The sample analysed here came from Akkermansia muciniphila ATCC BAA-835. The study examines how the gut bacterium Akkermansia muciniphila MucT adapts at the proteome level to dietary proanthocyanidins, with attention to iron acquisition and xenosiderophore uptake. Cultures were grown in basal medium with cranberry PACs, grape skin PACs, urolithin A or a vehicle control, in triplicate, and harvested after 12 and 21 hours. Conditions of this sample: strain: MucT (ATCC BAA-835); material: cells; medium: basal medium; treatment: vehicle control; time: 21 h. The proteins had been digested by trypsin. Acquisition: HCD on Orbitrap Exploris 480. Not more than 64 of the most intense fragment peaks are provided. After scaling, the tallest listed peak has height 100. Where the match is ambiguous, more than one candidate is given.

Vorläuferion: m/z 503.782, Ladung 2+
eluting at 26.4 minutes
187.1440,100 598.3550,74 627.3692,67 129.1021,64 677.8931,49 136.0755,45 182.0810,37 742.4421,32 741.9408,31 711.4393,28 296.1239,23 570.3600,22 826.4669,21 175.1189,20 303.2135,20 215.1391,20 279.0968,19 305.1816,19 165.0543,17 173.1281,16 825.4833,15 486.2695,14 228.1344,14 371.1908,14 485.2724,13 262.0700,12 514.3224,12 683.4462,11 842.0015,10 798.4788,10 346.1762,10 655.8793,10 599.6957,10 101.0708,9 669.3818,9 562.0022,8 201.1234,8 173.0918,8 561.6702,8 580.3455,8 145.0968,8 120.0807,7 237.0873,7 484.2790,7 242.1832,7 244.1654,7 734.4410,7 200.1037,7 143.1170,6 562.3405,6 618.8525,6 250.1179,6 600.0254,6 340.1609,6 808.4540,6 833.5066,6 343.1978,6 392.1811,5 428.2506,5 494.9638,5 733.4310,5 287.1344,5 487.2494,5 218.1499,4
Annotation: 182.0810 y1+; 296.1239 y2+; 428.2506 b4+; 485.2724 b5+; 598.3550 b6+; 711.4393 b7+; 825.4833 b8+; 279.0968 y2-NH3+; 392.1811 y3-NH3+; 580.3455 b6-H2O+; 808.4540 b8-NH3+; 570.3600 a6+; 683.4462 a7+; 371.1908 internal AEGI; 136.0755 immonium Y
Sequence: KVAEGILNY
ID confidence: 99%
Molecular formula: C46H75N11O14
Theoretical neutral mass: 1005.5495 Da
Matched intensity: 30%
Cleavages seen: 5 of 8
From protein: Oxidoreductase domain protein (Amuc_2166, B2UPU5)
Location: 432-440
Species: Akkermansia muciniphila
Observed mass: 1005.549 Da
Residues whose order the peaks leave open: K1-E4